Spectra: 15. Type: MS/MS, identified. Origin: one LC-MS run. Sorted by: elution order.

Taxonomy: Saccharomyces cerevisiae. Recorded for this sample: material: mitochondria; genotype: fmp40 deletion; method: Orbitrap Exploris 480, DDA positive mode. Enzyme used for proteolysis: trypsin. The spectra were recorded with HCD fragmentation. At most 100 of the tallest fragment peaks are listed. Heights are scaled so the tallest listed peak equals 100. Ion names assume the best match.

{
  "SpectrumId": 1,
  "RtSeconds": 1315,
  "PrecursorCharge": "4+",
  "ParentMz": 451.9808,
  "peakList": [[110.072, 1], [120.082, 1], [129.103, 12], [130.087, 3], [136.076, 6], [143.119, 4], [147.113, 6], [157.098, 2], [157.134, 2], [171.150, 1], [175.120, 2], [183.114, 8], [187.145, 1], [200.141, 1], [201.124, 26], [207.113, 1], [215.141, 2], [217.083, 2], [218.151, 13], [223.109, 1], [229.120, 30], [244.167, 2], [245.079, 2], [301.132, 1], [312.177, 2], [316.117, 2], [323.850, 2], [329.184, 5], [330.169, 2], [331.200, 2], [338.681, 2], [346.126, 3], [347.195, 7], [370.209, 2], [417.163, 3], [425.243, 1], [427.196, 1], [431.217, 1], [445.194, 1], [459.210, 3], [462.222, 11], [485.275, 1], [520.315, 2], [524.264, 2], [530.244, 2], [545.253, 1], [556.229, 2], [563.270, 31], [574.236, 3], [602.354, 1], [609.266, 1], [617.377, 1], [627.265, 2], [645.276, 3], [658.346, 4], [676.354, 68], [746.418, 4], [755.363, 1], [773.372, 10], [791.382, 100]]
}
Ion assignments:
ion	m/z
y1	175.120
y2	312.177
y3	427.196
y4	524.264
a2	143.119
imm H	110.072
Proposed peptide: GLLSAEHTTLNGSPDHR (highly likely)
Mass error: +4.3 ppm | Matched intensity: 3% | Protein: Cysteine desulfurase, mitochondrial (NFS1, P25374) | Residues the ladder does not order: G1-S13
Likely interfering peptide: IDLTDEAK [z=2] - y1 147.113, y2 218.151, b2 229.120, y3 347.195, y4 462.222, y5 563.270, y6 676.354, y7 791.382

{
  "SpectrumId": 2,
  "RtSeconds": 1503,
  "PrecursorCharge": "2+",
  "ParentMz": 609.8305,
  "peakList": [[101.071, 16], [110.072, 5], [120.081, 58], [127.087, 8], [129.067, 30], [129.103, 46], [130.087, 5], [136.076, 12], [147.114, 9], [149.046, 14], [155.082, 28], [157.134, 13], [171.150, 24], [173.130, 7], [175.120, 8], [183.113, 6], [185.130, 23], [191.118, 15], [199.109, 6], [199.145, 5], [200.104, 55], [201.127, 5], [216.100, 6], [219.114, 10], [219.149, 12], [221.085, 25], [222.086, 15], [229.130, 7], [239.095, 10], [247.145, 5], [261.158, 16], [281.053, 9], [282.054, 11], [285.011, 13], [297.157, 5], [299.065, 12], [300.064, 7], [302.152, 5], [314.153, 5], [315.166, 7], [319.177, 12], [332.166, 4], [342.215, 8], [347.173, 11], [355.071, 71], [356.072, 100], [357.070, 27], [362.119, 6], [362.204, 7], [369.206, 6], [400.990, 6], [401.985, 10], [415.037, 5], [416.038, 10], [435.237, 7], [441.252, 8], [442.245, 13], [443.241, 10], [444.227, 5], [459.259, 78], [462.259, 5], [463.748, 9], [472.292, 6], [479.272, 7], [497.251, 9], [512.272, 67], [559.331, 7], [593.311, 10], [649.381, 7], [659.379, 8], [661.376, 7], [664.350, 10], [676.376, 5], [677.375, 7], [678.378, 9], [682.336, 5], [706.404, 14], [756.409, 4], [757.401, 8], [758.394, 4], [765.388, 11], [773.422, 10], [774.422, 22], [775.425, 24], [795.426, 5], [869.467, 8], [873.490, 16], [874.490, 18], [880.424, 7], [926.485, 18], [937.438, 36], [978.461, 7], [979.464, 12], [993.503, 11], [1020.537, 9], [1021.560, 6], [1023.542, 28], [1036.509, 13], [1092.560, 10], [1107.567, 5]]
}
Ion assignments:
ion	m/z
y1	147.114
y2	261.158
y3	362.204
y4	459.259
y6	659.379
y7	773.422
b2	129.067
b3	200.104
b4	347.173
y1-H2O	129.103
y1-NH3	130.087
y4-H2O	441.252
a2	101.071
a4	319.177
internal VNT-H2O	297.157
internal VNT	315.166
imm F	120.081
Proposed peptide: GAAFVNTVPTNK (almost certain)
Mass error: +4.9 ppm | Matched intensity: 26% | Protein: Large ribosomal subunit protein mL44 (MRPL3, P36516) | Residues the ladder does not order: G1-A2, T7-V8

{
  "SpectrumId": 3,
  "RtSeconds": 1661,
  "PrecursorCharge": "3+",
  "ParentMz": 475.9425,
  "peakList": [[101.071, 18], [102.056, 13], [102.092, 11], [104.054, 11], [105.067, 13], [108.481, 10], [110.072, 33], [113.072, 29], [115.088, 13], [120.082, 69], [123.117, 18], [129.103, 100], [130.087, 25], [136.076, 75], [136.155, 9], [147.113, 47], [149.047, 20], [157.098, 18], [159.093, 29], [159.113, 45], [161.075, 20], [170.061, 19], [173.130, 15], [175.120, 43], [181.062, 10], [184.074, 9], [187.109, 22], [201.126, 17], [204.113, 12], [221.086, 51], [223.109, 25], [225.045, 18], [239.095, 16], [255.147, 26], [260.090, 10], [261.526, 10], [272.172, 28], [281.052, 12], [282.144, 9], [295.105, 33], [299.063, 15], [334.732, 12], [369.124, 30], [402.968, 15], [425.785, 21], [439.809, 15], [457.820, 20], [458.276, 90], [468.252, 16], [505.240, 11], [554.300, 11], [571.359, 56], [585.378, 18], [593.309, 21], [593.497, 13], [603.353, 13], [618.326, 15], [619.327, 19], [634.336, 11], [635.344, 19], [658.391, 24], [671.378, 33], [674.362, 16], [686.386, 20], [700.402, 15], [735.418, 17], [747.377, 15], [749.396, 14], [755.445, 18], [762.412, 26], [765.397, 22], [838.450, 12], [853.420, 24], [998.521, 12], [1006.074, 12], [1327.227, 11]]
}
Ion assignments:
ion	m/z
y1	175.120
y2	272.172
y4	458.276
y5	571.359
y6	658.391
y7	755.445
y9	998.521
b2	187.109
b6	671.378
y2-NH3	255.147
a2	159.113
imm E	102.056
Proposed peptide: VSLKENPSISVPR (almost certain)
Mass error: +4.9 ppm | Matched intensity: 24% | Protein: Mitochondrial RNA-splicing protein MRS1 (MRS1, P07266) | Residues the ladder does not order: V1-S2, L3-K4, E5-N6, S10-V11

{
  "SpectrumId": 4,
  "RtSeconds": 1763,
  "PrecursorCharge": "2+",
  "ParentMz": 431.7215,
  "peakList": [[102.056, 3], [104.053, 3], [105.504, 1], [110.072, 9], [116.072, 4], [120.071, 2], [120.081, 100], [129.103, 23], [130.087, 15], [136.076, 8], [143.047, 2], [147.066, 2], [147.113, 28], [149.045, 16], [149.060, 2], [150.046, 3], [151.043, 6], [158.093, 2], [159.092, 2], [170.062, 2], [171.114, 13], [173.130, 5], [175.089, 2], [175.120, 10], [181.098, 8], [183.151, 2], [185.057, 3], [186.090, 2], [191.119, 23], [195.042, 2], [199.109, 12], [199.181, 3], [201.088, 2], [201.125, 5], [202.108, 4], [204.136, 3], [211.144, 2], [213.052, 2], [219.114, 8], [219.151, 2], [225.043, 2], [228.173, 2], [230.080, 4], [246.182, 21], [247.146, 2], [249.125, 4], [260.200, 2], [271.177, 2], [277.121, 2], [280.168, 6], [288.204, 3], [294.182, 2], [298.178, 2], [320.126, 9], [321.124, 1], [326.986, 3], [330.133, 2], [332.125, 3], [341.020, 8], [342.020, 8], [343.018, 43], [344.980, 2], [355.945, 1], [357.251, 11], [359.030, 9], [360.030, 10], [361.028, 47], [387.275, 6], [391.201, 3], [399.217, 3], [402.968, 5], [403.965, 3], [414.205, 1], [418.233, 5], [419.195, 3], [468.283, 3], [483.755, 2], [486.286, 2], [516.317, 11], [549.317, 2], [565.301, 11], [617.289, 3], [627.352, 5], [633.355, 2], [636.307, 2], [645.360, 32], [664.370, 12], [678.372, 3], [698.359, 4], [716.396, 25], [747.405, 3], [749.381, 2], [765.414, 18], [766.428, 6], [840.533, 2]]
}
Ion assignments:
ion	m/z
y1	147.113
y2	260.200
y3	357.251
y4	486.286
y5	633.355
y6	747.405
b2	230.080
y1-H2O	129.103
y1-NH3	130.087
y4-H2O	468.283
b2-NH3	213.052
imm E	102.056
imm F	120.081
Proposed peptide: DNFEPLK (almost certain)
Mass error: +6.0 ppm | Matched intensity: 27% | Protein: Protein MNE1 (MNE1, P24720) | Residues the ladder does not order: none

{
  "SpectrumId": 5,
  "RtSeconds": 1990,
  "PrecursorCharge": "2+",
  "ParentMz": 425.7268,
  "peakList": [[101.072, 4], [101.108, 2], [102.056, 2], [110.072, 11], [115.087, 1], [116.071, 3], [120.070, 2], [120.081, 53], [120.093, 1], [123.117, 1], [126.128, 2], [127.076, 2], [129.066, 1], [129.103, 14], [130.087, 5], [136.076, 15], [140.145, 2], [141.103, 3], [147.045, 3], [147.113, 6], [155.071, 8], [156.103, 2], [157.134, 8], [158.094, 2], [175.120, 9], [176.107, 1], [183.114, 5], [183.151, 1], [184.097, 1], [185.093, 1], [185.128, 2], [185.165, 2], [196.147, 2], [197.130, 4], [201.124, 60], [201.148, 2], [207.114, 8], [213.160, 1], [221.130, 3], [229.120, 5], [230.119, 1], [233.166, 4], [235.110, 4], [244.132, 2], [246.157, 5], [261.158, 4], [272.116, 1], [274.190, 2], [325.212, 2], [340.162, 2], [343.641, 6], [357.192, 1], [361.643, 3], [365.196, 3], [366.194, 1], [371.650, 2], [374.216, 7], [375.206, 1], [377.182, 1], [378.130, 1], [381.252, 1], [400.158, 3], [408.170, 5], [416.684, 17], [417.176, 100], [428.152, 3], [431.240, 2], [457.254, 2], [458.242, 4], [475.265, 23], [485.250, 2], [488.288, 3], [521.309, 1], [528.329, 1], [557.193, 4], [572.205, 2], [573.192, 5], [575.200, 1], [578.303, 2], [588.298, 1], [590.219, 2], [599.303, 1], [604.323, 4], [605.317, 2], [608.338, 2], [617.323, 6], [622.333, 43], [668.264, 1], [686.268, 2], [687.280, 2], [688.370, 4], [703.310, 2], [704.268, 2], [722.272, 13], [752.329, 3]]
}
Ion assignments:
ion	m/z
y1	175.120
y2	246.157
y3	374.216
y4	475.265
y5	622.333
b2	229.120
y1-NH3	158.094
y3-NH3	357.192
y4-H2O	457.254
y4-NH3	458.242
y5-H2O	604.323
a2	201.124
internal FTQ	377.182
imm Q	101.072
imm F	120.081
Proposed peptide: DLFTQAR (almost certain)
Mass error: +5.4 ppm | Matched intensity: 38% | Protein: Mitochondrial inner membrane m-AAA protease component YTA10 (AFG3, P39925) | Residues the ladder does not order: D1-L2

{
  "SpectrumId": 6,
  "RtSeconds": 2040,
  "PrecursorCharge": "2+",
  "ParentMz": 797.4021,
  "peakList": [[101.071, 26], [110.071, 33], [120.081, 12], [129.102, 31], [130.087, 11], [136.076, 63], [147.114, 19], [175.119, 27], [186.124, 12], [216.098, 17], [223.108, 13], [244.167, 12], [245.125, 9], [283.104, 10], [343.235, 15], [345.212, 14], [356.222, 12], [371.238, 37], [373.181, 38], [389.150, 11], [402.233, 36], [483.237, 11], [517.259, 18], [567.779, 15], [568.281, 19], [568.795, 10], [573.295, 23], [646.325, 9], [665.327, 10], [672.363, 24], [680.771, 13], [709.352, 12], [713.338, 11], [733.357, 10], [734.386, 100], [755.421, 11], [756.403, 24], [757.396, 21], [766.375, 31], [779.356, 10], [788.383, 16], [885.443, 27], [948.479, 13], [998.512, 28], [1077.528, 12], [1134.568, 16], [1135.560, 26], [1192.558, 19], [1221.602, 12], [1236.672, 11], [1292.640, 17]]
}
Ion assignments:
ion	m/z
y1	175.119
y3	371.238
y7	756.403
y8	885.443
y9	998.512
b6	709.352
p-H2O++	788.383
imm H	110.071
Proposed peptide: EDITHIEGNVDPVR (highly likely)
Mass error: +6.4 ppm | Matched intensity: 20% | Protein: Obg-like ATPase homolog (YLF2, P38746) | Residues the ladder does not order: E1-H5, G8-D11, P12-V13

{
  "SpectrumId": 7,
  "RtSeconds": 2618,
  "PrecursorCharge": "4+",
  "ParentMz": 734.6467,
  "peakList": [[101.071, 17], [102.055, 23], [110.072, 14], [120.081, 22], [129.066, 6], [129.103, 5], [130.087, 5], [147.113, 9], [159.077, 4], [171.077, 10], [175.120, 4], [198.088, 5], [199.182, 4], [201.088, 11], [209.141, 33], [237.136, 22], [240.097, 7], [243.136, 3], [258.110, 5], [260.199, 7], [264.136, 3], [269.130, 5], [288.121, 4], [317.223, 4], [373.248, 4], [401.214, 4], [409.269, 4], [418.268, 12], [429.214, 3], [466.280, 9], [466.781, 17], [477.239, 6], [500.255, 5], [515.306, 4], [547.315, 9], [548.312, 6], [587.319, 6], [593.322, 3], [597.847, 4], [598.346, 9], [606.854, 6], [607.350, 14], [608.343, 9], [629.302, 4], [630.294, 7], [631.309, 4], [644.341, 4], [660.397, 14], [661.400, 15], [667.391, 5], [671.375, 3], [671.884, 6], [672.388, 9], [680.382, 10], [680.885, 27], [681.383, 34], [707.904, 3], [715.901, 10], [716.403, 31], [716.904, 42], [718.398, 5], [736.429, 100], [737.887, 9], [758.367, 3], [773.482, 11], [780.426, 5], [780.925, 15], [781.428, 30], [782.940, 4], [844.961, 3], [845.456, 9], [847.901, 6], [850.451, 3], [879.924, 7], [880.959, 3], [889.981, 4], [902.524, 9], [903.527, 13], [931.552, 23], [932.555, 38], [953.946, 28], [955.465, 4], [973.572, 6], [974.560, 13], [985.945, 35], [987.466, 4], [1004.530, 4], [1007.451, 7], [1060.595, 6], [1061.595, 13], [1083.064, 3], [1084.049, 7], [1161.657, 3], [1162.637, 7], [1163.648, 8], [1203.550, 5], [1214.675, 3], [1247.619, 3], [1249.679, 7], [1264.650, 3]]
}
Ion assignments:
ion	m/z
y1	147.113
y2	260.199
y3	317.223
y4	418.268
y5	547.315
y6	660.397
y7	773.482
y8	902.524
y9	973.572
y10	1060.595
y11	1161.657
b6++	373.248
b8	931.552
b8++	466.280
b11++	606.854
b12++	680.382
b13++	715.901
b14++	780.426
y1-H2O	129.103
y1-NH3	130.087
b11-H2O++	597.847
b11-NH3++	598.346
b12-H2O++	671.375
imm Q	101.071
imm E	102.055
imm H	110.072
imm F	120.081
Proposed peptide: LRKPIHADPPSFAEQSTSAEILETGIK (almost certain)
Mass error: +4.3 ppm | Matched intensity: 24% | Protein: ATP synthase subunit beta, mitochondrial (ATP2, P00830) | Residues the ladder does not order: L1-H6, A7-D8, P9-S11, Q15-S16

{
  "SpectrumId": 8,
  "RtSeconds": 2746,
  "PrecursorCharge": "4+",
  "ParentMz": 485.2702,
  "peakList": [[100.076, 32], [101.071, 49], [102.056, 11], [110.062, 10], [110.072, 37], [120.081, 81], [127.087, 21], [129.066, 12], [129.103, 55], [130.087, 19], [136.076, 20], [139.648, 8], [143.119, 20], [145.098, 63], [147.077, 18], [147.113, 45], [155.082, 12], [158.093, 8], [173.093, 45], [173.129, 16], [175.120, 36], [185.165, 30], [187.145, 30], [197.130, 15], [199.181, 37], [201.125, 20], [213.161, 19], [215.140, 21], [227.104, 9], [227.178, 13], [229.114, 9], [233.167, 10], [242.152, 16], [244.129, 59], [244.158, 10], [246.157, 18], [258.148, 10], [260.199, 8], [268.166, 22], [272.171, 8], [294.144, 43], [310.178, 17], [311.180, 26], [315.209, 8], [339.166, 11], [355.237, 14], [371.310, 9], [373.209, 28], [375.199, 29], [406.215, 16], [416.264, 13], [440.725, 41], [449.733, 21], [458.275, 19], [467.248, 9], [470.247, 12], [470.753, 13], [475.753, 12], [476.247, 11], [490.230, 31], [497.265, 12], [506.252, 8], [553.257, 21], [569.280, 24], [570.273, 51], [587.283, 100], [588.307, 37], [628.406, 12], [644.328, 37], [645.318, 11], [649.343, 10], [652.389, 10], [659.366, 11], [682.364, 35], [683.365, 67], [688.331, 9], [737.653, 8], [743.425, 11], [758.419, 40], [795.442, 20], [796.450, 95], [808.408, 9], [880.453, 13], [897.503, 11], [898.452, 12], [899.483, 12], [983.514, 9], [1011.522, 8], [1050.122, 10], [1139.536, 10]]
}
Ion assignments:
ion	m/z
y1	147.113
y3	373.209
y6	644.328
b4	570.273
b7++	406.215
b8	898.452
b8++	449.733
b9	1011.522
y1-H2O	129.103
y1-NH3	130.087
y2-H2O	258.148
b4-NH3	553.257
b8-H2O	880.453
b8-H2O++	440.725
b9-H2O++	497.265
internal AVA	242.152
imm E	102.056
imm H	110.072
imm F	120.081
Proposed peptide: FRHEAVASILAVGVDPEK (highly likely)
Mass error: +7.5 ppm | Matched intensity: 25% | Protein: Tryptophan--tRNA ligase, mitochondrial (MSW1, P04803) | Residues the ladder does not order: F1-E4, A5-A7, L10-V12, G13-D15, P16-E17

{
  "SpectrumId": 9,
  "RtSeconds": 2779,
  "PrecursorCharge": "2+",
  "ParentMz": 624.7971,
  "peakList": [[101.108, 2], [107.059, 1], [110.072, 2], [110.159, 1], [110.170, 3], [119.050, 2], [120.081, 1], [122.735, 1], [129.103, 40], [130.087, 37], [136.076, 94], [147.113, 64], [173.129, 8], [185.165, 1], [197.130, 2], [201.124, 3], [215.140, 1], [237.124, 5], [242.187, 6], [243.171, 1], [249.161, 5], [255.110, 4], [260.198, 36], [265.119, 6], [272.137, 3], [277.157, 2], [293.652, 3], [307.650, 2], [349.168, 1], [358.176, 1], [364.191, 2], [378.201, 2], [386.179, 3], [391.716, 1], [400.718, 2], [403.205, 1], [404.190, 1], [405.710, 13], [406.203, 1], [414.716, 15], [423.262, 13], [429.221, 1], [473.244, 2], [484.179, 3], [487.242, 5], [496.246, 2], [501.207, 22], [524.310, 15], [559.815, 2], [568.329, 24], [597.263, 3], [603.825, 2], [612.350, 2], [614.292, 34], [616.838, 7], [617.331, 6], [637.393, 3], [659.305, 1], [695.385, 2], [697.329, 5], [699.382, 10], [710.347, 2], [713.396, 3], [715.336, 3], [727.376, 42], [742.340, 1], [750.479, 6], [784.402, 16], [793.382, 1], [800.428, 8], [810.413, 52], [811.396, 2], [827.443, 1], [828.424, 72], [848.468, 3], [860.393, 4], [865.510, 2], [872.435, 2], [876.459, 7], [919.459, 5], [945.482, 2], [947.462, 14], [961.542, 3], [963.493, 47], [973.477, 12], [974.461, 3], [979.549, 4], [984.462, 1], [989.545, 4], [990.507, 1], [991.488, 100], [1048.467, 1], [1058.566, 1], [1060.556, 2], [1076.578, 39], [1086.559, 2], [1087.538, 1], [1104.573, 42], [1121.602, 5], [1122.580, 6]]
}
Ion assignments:
ion	m/z
y1	147.113
y4	496.246
y5	659.305
y8	1048.467
b2	201.124
y1-H2O	129.103
y1-NH3	130.087
y2-NH3	277.157
y3-NH3	364.191
y6-CH4SO	742.340
a2	173.129
imm K	101.108
imm F	120.081
imm Y	136.076
Proposed peptide: SIEIM(ox)YDSFK (highly likely)
Mass error: +4.2 ppm | Matched intensity: 24% | Protein: Exoribonuclease II, mitochondrial (DSS1, P39112) | Residues the ladder does not order: S1-I2, E3-M5, D7-F9

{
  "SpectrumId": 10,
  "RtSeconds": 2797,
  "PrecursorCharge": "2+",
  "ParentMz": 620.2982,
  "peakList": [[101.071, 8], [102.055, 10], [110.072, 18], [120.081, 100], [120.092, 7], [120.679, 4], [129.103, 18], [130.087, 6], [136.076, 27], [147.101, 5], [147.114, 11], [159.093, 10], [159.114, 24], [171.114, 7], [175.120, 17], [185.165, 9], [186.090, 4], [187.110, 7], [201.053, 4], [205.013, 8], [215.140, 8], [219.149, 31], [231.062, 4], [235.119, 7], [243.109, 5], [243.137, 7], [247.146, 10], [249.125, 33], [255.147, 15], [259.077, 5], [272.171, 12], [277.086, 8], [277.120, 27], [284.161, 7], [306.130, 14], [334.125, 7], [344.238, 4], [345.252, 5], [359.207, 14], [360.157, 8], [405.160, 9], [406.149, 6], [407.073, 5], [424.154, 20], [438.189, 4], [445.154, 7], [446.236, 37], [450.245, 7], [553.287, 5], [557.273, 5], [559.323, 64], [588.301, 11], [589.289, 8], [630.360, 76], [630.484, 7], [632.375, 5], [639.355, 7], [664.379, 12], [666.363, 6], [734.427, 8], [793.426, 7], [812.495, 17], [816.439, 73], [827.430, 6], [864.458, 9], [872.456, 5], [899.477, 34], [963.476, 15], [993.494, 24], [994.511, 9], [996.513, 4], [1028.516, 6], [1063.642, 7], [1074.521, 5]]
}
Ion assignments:
ion	m/z
y1	175.120
y2	272.171
y3	359.207
y4	446.236
y5	559.323
y6	630.360
y7	816.439
y8	963.476
b2	277.120
b3	424.154
y2-NH3	255.147
y8-CH4SO	899.477
y9-CH4SO	1028.516
y9-H2O	1074.521
b3-CH4SO	360.157
b3-H2O	406.149
a2	249.125
p-CH4SO++	588.301
internal EM(ox)-H2O	259.077
internal EM(ox)	277.086
internal M(ox)W-CO	306.130
internal M(ox)W	334.125
internal M(ox)WA	405.160
imm E	102.055
imm F	120.081
imm W	159.093
Proposed peptide: FEM(ox)WALSSPR (almost certain)
Mass error: +5.2 ppm | Matched intensity: 60% | Protein: Malonyl CoA-acyl carrier protein transacylase, mitochondrial (MCT1, Q12283) | Residues the ladder does not order: F1-E2

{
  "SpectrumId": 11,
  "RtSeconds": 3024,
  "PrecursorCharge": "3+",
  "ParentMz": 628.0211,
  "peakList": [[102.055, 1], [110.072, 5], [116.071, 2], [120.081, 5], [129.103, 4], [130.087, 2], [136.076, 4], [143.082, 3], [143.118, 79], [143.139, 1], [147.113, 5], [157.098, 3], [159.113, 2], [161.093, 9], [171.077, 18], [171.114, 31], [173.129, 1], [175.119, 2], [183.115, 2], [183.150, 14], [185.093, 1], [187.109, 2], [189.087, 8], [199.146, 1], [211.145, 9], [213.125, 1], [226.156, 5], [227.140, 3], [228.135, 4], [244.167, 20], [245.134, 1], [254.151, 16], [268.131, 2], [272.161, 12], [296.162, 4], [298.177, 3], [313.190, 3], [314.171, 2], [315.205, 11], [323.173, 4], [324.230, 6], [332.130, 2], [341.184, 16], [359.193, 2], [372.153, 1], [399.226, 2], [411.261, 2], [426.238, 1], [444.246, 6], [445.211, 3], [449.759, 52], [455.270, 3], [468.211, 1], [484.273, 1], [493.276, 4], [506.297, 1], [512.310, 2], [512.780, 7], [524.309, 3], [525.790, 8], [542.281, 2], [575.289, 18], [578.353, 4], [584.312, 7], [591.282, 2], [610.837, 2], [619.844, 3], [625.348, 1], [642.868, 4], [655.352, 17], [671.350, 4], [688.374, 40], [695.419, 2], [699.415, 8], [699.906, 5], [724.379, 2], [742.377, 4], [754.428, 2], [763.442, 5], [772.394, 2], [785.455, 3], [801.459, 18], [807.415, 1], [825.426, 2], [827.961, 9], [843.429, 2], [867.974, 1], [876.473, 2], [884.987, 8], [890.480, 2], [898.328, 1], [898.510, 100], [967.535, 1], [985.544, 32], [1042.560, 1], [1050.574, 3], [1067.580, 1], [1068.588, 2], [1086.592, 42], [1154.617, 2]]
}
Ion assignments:
ion	m/z
y1	175.119
y7	785.455
y10++	578.353
y11++	642.868
y12++	699.415
y13++	763.442
y14++	827.961
y15++	884.987
b2	228.135
y13-H2O++	754.428
y15-NH3++	876.473
b4-NH3	468.211
imm E	102.055
Proposed peptide: INEQLETLRPEILSAR (highly likely)
Mass error: +5.0 ppm | Matched intensity: 7% | Protein: Mitofusin FZO1 (FZO1, P38297) | Residues the ladder does not order: T7-R9, P10-A15
Likely interfering peptide: GITSPILMEAPK [z=2] - y1 147.113, b2 171.114, y2 244.167, b3 272.161, y3 315.205, b4 359.193, y4 444.246, y5 575.289, y6 688.374, y7 801.459, y8 898.510, y9 985.544, y10 1086.592

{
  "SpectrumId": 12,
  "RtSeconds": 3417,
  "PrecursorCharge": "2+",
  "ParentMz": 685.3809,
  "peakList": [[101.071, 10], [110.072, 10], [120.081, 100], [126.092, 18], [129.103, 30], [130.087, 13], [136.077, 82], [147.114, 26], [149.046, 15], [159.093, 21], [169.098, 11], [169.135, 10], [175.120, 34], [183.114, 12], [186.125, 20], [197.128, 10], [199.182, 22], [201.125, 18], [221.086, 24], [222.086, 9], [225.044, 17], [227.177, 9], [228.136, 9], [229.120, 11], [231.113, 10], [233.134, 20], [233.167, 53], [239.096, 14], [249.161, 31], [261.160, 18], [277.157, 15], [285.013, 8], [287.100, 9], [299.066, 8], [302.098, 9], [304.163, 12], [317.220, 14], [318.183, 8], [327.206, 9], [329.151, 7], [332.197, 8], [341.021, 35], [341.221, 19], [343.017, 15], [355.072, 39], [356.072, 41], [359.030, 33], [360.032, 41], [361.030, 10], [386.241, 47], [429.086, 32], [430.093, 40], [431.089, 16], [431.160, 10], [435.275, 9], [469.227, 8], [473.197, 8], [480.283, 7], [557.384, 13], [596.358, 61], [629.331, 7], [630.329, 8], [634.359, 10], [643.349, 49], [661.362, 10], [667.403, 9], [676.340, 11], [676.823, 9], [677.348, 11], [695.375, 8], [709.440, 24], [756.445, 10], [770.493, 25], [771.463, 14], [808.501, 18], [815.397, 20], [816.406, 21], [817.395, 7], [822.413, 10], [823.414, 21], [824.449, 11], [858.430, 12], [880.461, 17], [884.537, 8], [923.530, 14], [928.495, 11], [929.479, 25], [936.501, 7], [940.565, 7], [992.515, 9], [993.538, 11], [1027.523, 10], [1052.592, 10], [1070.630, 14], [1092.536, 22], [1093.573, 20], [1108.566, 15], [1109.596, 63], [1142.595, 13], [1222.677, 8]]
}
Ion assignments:
ion	m/z
y1	175.120
y6	596.358
y7	709.440
y8	808.501
y9	923.530
y10	1052.592
y11	1109.596
y12	1222.677
b2	261.160
b3	318.183
a2	233.167
internal GED	302.098
imm F	120.081
Proposed peptide: FLGEDVLPAGPVR (almost certain)
Mass error: +5.2 ppm | Matched intensity: 22% | Residues the ladder does not order: P8-V12

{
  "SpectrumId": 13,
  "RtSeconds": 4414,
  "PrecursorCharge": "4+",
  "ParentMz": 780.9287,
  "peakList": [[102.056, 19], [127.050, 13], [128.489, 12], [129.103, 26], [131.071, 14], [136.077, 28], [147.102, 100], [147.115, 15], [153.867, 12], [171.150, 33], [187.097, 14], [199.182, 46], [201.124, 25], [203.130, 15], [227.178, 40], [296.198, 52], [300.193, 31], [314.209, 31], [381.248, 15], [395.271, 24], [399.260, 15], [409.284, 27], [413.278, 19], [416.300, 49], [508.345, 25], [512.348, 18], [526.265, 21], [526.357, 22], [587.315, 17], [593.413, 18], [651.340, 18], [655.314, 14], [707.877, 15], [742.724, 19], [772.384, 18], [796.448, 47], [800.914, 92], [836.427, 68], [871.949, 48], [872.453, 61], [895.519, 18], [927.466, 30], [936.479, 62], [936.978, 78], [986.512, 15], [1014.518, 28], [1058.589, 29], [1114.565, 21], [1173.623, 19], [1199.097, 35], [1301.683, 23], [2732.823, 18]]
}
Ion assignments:
ion	m/z
y1	147.115
y3	416.300
y6	796.448
y7	895.519
y8	1058.589
y9	1173.623
y9++	587.315
y10	1301.683
y10++	651.340
y11++	707.877
y12++	772.384
y13++	800.914
y14++	836.427
y15++	871.949
y16++	936.479
y18++	1014.518
y20+++	742.724
y23++	1199.097
b2	227.178
b3	314.209
b5	526.357
y1-H2O	129.103
y16-H2O++	927.466
b3-H2O	296.198
b4-H2O	409.284
b5-H2O	508.345
a2	199.182
internal LS	201.124
internal SIV	300.193
internal LSIV	413.278
imm E	102.056
imm Y	136.077
y15++ isotope	872.453
y16++ isotope	936.978
Proposed peptide: LLSIVVVGGGPTGVEAAGELQDYVHQDLRK (almost certain)
Mass error: +7.7 ppm | Matched intensity: 75% | Protein: Rotenone-insensitive NADH-ubiquinone oxidoreductase, mitochondrial (NDI1, P32340) | Residues the ladder does not order: I4-V5, P11-T12, G13-V14, H25-D27, L28-R29

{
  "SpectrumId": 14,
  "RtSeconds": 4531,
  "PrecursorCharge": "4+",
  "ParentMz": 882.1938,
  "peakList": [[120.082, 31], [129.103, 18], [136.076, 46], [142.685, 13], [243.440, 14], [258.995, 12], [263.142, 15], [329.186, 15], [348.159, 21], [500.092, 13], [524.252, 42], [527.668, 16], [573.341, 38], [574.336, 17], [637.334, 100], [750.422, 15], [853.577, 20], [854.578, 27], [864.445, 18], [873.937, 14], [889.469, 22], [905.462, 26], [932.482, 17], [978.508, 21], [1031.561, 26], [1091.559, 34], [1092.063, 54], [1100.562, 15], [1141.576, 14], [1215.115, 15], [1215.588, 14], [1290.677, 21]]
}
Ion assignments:
ion	m/z
y4	524.252
y5	637.334
y6	750.422
y7	864.445
b3	348.159
b5	574.336
b8	932.482
b10	1100.562
b17++	978.508
b19++	1091.559
y5-CH4SO	573.341
b21-NH3++	1215.115
imm F	120.082
imm Y	136.076
b19++ isotope	1092.063
Proposed peptide: FEALLKDDPAFEVPHVFPEYTTDNIITM(ox)TR (highly likely)
Mass error: +8.1 ppm | Matched intensity: 62% | Protein: Atypical kinase COQ8, mitochondrial (COQ8, P27697) | Residues the ladder does not order: F1-A3, K6-D8, P9-A10, F11-F17, P18-E19, Y20-D23, T27-R30

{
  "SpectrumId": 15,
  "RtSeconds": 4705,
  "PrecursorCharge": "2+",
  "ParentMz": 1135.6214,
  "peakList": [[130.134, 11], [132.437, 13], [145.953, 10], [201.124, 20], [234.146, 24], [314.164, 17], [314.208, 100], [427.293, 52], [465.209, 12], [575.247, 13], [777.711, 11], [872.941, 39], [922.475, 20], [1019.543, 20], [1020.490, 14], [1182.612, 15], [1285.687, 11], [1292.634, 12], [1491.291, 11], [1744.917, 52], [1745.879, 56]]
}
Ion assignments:
ion	m/z
y2	234.146
y15++	872.941
y16++	922.475
b2	201.124
b3	314.208
b4	427.293
internal PTHE	465.209
Proposed peptide: SIILVPTHELVDQVYETVSK (highly likely)
Mass error: +3.4 ppm | Matched intensity: 50% | Protein: ATP-dependent RNA helicase MRH4, mitochondrial (MRH4, P53166) | Residues the ladder does not order: S1-I2, P6-V18, S19-K20